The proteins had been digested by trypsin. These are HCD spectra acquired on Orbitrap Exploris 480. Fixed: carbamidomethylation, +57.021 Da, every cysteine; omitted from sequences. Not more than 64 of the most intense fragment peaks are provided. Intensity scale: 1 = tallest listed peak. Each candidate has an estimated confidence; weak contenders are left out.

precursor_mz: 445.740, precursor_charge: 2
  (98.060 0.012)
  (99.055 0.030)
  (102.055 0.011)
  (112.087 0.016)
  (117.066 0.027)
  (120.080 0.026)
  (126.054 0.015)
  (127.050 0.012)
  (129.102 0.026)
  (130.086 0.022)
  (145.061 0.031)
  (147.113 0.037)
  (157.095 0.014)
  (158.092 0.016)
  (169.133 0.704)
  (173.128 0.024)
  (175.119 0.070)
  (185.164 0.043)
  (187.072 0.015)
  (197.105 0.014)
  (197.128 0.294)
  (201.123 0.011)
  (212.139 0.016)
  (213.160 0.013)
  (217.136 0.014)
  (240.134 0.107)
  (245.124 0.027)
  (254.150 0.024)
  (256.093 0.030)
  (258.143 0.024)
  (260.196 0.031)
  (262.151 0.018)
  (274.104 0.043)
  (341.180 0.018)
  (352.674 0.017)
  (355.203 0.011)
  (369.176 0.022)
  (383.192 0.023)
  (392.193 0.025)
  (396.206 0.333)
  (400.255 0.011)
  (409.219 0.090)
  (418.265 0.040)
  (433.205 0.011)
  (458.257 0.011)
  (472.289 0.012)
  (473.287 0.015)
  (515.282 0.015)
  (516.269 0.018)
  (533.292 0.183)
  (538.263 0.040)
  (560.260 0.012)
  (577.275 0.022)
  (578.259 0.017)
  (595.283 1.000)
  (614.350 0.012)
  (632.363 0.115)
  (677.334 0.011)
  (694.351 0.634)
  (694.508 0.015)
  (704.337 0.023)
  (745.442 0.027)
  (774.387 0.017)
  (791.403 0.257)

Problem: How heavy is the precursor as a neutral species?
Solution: 889.465 Da, where the mass equals 2 times (m/z − 1.00728).

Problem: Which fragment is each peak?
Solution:
* 175.119 = y_1
* 262.151 = y_2
* 409.219 = y_3
* 538.263 = y_4
* 595.283 = y_5
* 694.351 = y_6
* 791.403 = y_7
* 396.206 = y_7++
* 197.128 = b_2
* 158.092 = y_1-NH3
* 245.124 = y_2-NH3
* 392.193 = y_3-NH3
* 577.275 = y_5-H2O
* 578.259 = y_5-NH3
* 169.133 = a_2
* 129.102 = internal VG-CO
* 157.095 = internal VG
* 187.072 = internal GE
* 254.150 = internal PVG
* 383.192 = internal PVGE
* 433.205 = internal VGEF
* 102.055 = imm(E)
* 112.087 = imm(R-NH3)
* 120.080 = imm(F)

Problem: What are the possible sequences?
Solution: VPVGEFSR
Assignment confidence: almost certain, 99%

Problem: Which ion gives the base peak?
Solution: Identity of m/z 595.283: y_5 - the last 5 residues (GEFSR), charge 1+.

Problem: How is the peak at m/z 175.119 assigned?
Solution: The peak at m/z 175.119 is y_1: the last residue (R), charge 1+.

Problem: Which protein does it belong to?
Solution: Peptidase M16-like protein (Zn-dependent peptidase) (Rmet_0282, Q1LRQ8), residues 130 to 137.

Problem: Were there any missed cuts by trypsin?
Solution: Missed cleavages: none.